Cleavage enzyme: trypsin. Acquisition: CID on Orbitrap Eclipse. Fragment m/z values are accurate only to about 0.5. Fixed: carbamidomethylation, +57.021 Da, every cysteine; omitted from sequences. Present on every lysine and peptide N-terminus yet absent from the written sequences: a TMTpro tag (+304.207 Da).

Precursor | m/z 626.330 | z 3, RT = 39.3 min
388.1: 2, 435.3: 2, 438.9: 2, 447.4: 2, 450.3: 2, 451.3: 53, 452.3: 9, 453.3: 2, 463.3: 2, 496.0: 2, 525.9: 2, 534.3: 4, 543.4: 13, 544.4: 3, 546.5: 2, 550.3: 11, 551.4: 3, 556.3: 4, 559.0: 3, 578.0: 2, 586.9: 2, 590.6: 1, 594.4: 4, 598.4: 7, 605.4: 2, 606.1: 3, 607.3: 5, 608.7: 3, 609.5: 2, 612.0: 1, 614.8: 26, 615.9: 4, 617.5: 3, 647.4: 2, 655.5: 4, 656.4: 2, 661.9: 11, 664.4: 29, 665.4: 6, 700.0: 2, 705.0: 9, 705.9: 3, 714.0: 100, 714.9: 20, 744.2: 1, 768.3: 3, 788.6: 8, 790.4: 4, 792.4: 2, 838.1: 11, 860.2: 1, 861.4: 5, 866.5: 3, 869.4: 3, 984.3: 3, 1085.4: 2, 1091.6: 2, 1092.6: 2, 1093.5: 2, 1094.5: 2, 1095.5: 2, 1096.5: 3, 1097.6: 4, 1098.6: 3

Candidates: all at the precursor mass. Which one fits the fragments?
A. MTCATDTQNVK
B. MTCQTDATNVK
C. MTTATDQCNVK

(A)
In terms of matched b and y ions, the counts are 10 for A, 4 for B and 4 for C.

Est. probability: 99%
Fragment matches:
435.3: b5^2+
451.3: y1
452.3: y1 isotope
543.4: b7^2+
550.3: y2
551.4: y2 isotope
607.3: b8^2+
647.4: y3-17
661.9: y9-18^2+
664.4: y3 or b9^2+
705.0: b10-18^2+
714.0: b10^2+
768.3: b4
869.4: b5
984.3: b6
1085.4: b7